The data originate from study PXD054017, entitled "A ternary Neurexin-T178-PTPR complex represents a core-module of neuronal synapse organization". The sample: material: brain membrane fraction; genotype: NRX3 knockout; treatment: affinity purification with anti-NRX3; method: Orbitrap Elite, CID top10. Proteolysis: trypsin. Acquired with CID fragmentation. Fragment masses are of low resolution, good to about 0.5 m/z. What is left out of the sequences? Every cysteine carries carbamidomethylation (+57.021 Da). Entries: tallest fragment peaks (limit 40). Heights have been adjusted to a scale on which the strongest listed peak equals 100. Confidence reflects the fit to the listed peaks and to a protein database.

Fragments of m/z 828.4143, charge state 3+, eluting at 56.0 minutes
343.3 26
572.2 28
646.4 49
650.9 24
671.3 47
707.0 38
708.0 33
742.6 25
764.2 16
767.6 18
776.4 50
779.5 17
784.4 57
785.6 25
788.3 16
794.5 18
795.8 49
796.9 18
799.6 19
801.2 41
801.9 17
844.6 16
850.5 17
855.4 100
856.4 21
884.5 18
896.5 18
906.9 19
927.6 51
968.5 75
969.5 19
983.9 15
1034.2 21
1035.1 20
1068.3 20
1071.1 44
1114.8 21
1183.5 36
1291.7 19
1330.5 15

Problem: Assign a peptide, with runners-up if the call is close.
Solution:
1. GVVCTLHEGDDFGKLALVNDAPR (confidence 99%)

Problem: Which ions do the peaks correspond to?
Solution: 343.3 is y3 | 572.2 is y5 | 650.9 is y12^2 | 671.3 is y6 | 776.4 is y21^3 | 784.4 is y7 | 785.6 is y7 isotope | 794.5 is y15^2 | 850.5 is b16^2 | 855.4 is y8 | 856.4 is y8 isotope | 896.5 is b8 | 906.9 is b17^2 | 927.6 is y17^2 | 968.5 is y9 | 969.5 is y9 isotope | 983.9 is y18^2 | 1068.3 is b10 | 1071.1 is b20^2 | 1114.8 is y20^2 | 1183.5 is b11 | 1330.5 is b12